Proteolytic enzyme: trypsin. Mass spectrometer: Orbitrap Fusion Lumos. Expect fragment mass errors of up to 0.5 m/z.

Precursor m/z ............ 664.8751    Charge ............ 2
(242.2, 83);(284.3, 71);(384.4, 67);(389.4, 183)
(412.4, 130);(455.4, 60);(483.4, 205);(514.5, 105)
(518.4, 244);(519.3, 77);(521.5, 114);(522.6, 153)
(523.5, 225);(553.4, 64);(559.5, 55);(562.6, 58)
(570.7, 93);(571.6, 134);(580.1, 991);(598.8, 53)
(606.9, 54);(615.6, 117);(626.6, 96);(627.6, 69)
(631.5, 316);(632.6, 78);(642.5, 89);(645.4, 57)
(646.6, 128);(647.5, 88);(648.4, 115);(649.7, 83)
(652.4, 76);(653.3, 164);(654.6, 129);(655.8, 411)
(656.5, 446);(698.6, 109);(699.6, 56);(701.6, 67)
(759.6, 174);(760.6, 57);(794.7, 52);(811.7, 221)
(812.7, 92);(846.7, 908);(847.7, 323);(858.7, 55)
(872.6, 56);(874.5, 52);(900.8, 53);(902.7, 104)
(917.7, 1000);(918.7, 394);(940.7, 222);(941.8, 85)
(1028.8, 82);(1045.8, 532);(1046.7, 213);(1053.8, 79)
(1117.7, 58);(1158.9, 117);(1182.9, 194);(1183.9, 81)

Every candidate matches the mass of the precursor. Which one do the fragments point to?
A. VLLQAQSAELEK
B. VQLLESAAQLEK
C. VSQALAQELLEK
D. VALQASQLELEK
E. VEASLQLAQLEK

Answer: D
Matched b and y ions stand at 8 for A, 6 for B, 10 for C, 20 for D and 7 for E.

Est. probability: 0.99
Matched peaks: 389.4 (y(3)); 518.4 (y(4)); 631.5 (y(5)); 759.6 (y(6)); 846.7 (y(7)); 917.7 (y(8)); 1045.8 (y(9)); 523.5 (y(9)²⁺); 1158.9 (y(10)); 580.1 (y(10)²⁺); 615.6 (y(11)²⁺); 284.3 (b(3)); 412.4 (b(4)); 483.4 (b(5)); 698.6 (b(7)); 811.7 (b(8)); 940.7 (b(9)); 1053.8 (b(10)); 1182.9 (b(11)); 900.8 (y(8)-NH3); 1028.8 (y(9)-NH3); 553.4 (b(6)-NH3); 794.7 (b(8)-NH3); 384.4 (a(4)); 455.4 (a(5)); 655.8 (precursor-H2O²⁺); 519.3 (y(4) isotope); 632.6 (y(5) isotope); 699.6 (b(7) isotope); 760.6 (y(6) isotope); 812.7 (b(8) isotope); 847.7 (y(7) isotope); 918.7 (y(8) isotope); 941.8 (b(9) isotope); 1046.7 (y(9) isotope); 1183.9 (b(11) isotope)